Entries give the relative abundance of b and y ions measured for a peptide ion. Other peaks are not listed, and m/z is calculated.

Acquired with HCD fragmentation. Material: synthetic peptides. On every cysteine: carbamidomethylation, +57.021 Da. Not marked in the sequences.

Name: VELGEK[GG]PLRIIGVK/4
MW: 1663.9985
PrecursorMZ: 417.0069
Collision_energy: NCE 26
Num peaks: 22
147.113 8 y1
229.118 31 b2
299.208 7 y8^3
303.203 4 y3
342.202 3 b3
343.240 1 y6^2
379.920 3 y9^3
385.706 2 b6^2
399.224 2 b4
399.782 3 y7^2
416.287 2 y4
422.935 5 y10^3
441.942 18 y11^3
448.308 100 y8^2
479.636 45 y12^3
522.651 2 y13^3
528.266 3 b5
569.377 14 y9^2
633.898 15 y10^2
662.409 54 y11^2
718.951 2 y12^2
895.609 2 y8

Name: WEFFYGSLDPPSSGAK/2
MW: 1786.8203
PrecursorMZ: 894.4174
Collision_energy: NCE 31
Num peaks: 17
275.171 2 y3
316.129 32 b2
362.203 2 y4
449.235 1 y5
463.198 15 b3
546.288 4 y6
610.266 3 b4
643.341 100 y7
758.368 7 y8
773.329 2 b5
830.351 2 b6
871.452 3 y9
958.484 5 y10
1015.505 18 y11
1178.569 11 y12
1325.637 5 y13
1472.706 3 y14

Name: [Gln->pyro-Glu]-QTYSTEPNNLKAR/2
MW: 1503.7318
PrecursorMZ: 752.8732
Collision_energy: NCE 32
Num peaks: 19
175.119 8 y1
213.087 3 b2
246.156 11 y2
358.214 1 y6^2
374.251 11 y3
376.150 15 b3
406.741 22 y7^2
463.182 10 b4
471.262 1 y8^2
487.335 5 y4
521.786 2 y9^2
565.302 5 y10^2
601.378 4 y5
646.833 2 y11^2
715.421 5 y6
812.474 100 y7
941.516 17 y8
1042.564 11 y9
1129.596 7 y10

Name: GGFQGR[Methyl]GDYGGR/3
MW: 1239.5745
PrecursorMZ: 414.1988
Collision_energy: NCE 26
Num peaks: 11
115.050 4 b2
175.119 1 y1
262.119 4 b3
289.162 5 y3
397.699 1 y7^2
426.210 81 y8^2
452.225 11 y4
490.239 100 y9^2
563.773 27 y10^2
592.284 2 y11^2
624.274 3 y6

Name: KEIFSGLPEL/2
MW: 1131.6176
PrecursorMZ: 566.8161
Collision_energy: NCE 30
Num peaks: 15
132.102 14 y1
258.145 3 b2
261.145 4 y2
358.197 87 y3
371.229 8 b3
388.221 1 b7^2
436.747 2 b8^2
471.281 1 y4
501.269 1 b9^2
518.297 10 b4
605.329 3 b5
662.351 15 b6
775.435 100 b7
872.488 3 b8
1001.530 22 b9

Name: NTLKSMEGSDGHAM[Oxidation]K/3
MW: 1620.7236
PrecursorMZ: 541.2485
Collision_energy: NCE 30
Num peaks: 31
147.113 30 y1
216.098 81 b2
251.626 11 y4^2
280.136 41 y5^2
294.148 22 y2
329.182 22 b3
337.650 22 y6^2
365.185 44 y3
381.166 26 y7^2
409.677 52 y8^2
474.198 15 y9^2
502.244 19 y4
532.240 22 b10^2
539.718 15 y10^2
544.309 15 b5
559.266 52 y5
583.234 67 y11^2
629.280 19 b12^2
647.282 81 y12^2
664.799 11 b13^2
674.293 41 y6
703.824 100 y13^2
738.316 22 b14^2
754.348 63 y14^2
761.325 22 y7
804.392 15 b7
818.346 70 y8
861.413 19 b8
947.389 30 y9
1078.429 4 y10
1165.461 26 y11